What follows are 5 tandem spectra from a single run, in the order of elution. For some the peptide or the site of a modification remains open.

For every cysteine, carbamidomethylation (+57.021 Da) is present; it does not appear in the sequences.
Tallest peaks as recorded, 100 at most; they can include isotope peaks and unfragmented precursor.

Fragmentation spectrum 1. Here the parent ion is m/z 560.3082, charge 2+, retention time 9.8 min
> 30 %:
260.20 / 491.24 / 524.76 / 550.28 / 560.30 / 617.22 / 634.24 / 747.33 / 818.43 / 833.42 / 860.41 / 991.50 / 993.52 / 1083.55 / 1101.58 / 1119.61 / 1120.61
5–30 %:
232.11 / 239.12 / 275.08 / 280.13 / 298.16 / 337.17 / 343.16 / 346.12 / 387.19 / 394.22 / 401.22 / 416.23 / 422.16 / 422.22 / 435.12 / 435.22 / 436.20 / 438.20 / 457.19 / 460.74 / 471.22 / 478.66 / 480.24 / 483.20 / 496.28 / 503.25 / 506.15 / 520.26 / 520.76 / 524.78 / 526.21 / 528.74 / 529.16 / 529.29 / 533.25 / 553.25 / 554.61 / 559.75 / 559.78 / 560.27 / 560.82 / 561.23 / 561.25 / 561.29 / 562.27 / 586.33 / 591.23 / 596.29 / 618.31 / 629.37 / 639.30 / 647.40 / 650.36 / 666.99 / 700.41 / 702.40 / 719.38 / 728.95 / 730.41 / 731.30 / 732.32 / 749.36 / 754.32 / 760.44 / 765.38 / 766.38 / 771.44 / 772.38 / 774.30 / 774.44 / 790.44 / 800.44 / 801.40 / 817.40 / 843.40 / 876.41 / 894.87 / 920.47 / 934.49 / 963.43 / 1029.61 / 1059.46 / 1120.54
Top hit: KACNCLLLK - 85% / something unlisted - 15%
Precursor mass error: +7.0 ppm
Bond coverage: 6 of 8
Observed mass: 1118.602 Da
What each peak is:
1119.61	parent
1120.61	parent M+1
560.30	parent^2
860.41	b7
747.33	b6
991.50	y8
617.22	b5-NH3
634.24	b5
920.47	y7
843.40	b7-NH3
457.19	b4-NH3
460.74	y7^2
629.37	y5-NH3
760.44	y6

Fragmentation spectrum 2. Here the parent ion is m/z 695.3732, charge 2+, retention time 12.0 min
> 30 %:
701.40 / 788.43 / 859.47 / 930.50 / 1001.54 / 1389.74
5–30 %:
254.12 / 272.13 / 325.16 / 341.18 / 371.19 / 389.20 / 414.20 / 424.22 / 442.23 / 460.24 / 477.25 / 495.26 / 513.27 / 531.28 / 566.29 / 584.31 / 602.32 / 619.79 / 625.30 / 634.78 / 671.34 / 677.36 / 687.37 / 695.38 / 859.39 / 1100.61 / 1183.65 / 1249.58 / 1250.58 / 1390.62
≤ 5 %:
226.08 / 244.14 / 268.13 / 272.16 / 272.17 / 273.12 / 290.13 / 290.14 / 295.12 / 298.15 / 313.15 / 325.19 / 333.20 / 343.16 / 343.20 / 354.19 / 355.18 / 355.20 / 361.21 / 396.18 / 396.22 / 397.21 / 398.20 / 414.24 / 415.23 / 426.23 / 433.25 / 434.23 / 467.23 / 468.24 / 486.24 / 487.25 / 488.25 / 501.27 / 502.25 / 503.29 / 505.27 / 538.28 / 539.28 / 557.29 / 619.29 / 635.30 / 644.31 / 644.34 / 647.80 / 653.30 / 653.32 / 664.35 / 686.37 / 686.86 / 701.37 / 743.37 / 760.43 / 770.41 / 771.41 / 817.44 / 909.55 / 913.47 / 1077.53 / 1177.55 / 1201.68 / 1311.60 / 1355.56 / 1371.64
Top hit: unknown
Observed mass: 1388.732 Da

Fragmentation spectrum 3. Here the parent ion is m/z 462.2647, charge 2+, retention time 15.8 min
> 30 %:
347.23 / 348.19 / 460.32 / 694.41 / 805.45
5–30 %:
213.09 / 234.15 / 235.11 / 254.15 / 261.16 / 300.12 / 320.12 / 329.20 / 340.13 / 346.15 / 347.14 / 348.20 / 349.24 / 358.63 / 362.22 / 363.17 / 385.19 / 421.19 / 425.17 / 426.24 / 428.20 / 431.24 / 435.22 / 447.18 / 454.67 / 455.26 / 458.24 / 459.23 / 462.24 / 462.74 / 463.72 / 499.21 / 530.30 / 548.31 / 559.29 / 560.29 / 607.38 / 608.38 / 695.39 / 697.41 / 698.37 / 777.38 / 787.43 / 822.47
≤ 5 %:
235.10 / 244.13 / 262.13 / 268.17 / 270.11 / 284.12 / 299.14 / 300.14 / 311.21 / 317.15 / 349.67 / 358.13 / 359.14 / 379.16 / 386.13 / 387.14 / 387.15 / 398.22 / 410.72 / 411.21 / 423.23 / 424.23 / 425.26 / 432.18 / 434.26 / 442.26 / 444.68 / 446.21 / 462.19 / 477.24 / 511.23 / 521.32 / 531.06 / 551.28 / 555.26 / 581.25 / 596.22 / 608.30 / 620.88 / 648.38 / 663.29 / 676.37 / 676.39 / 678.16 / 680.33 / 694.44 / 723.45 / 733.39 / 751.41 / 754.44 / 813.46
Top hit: TQSFILSK - 85% / something unlisted - 15%
Precursor mass error: +2.7 ppm
Bond coverage: 5 of 7
Observed mass: 922.515 Da
What each peak is:
694.41	y6
347.23	y3
460.32	y4
348.19	internal SFI
805.45	y7-NH3
607.38	y5
608.38	y5 M+1
559.29	b5-H2O
560.29	b5-H2O M+1
300.12	b3-NH3
363.17	internal QSF
822.47	y7
299.14	b3-H2O
317.15	b3
446.21	b4-H2O

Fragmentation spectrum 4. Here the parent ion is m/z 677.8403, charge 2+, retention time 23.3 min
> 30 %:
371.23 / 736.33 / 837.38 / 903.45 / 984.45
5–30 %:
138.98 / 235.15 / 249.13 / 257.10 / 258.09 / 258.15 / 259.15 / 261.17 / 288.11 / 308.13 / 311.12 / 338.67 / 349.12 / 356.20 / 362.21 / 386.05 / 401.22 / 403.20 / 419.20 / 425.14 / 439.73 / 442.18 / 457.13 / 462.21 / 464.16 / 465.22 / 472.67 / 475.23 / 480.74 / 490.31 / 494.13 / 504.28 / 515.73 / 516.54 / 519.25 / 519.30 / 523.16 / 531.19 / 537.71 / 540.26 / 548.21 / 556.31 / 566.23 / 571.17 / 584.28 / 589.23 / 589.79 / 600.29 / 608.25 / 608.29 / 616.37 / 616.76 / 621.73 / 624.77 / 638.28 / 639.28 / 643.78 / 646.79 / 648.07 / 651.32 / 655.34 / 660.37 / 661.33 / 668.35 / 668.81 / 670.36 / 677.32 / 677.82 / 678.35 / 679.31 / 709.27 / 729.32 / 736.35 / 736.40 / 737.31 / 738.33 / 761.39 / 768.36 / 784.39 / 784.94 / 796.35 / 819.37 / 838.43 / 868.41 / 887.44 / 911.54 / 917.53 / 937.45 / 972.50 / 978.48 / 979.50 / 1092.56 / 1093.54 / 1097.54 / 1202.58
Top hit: SAVLFTGLCDSGK - 75% / something unlisted - 25%
Observed mass: 1353.666 Da
What each peak is:
837.38	y8
984.45	y9
736.33	y7
371.23	b4
258.15	b3
1097.54	y10
540.26	y10-H2O^2
819.37	y8-H2O
566.23	y5
589.79	y11-H2O^2
419.20	y8^2
548.21	y5-H2O
362.21	internal LFT

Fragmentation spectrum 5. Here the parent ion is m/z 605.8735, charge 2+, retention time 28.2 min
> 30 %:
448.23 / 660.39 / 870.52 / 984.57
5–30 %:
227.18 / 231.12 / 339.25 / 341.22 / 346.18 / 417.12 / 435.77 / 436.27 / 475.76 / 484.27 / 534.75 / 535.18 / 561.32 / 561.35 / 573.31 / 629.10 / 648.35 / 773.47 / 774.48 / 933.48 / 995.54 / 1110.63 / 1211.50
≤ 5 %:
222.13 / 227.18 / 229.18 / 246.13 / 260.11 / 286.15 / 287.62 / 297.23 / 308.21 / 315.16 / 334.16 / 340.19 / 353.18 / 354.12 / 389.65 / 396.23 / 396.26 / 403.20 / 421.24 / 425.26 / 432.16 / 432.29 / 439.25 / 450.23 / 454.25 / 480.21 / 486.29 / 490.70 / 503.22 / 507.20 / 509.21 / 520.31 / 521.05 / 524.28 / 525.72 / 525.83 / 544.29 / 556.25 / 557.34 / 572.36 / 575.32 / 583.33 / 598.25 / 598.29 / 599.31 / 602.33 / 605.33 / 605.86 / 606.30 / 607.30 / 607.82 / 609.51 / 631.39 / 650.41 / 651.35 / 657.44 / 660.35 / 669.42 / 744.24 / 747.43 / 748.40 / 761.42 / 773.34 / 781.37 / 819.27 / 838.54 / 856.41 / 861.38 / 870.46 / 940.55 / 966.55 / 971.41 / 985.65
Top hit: ILNPIVLCLR - 95%
Precursor mass error: +4.7 ppm
Bond coverage: 6 of 9
Observed mass: 1209.732 Da
What each peak is:
870.52	y7
660.39	y5
984.57	y8
448.23	y3
341.22	b3
561.32	y4
773.47	y6
435.77	y7^2
436.27	y7^2 M+1
227.18	b2
484.27	y8-NH3^2
421.24	b4-NH3
583.33	internal PIVLC
544.29	y4-NH3

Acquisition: Digestion was done with trypsin. Note that the instrument was timsTOF Pro.